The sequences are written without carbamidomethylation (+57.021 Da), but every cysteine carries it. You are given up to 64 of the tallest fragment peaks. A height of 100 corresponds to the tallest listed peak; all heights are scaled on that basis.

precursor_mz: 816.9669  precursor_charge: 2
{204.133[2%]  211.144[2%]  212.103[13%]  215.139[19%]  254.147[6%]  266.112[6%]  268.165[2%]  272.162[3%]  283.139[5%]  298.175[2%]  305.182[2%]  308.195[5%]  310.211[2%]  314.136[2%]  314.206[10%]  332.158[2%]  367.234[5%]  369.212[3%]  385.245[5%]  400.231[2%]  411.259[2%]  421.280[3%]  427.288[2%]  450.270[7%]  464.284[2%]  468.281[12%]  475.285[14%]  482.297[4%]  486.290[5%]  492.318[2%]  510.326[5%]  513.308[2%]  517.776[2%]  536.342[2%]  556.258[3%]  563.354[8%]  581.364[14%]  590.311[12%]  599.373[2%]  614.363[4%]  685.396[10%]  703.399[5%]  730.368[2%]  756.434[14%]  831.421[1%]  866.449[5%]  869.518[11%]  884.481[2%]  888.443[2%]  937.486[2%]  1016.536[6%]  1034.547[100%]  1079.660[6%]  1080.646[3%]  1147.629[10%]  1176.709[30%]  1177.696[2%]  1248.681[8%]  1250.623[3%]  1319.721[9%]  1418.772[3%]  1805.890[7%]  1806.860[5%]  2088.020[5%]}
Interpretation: TLVATLPAYLN[Deamidated]GLTGK
Certainty: high
Could also be: none found
Mods: deamidation on N11 | Theoretical neutral mass: 1631.9134 Da | Error: +3.6 ppm | Bond coverage: 12 of 15 | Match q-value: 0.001 | Protein: Protein translocase subunit SecA (secA, B1XL02) | Position in protein: 112-127
Peak assignments: 204.133 y2, 211.144 int LP, 215.139 b2, 305.182 y3, 314.206 b3, 332.158 int PAY, 367.234 b4-H2O, 385.245 b4, 468.281 b5-H2O, 475.285 y5, 486.290 b5, 517.776 y10++, 581.364 b6-H2O, 590.311 y6, 599.373 b6, 703.399 y7, 866.449 y8, 937.486 y9, 1016.536 y10-H2O, 1034.547 y10, 1147.629 y11, 1248.681 y12, 1319.721 y13, 1418.772 y14

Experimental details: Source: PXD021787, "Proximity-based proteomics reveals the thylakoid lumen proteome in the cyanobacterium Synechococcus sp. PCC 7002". The study's record names Synechococcus sp. and Picosynechococcus sp. PCC 7002. The sample: strain: PCC 7002; material: cells; medium: A+ medium, 37 °C, continuous light; treatment: biotin-phenol 2.5 mM 30 min then H2O2 10 mM 1 min (APEX2 labelling); extract: streptavidin enrichment of biotinylated proteins, on-bead trypsin digest. Cleavage enzyme: trypsin. Data were collected on Q Exactive HF-X. Fragment peaks have been charge-reduced to 1+ wherever their charge could be determined.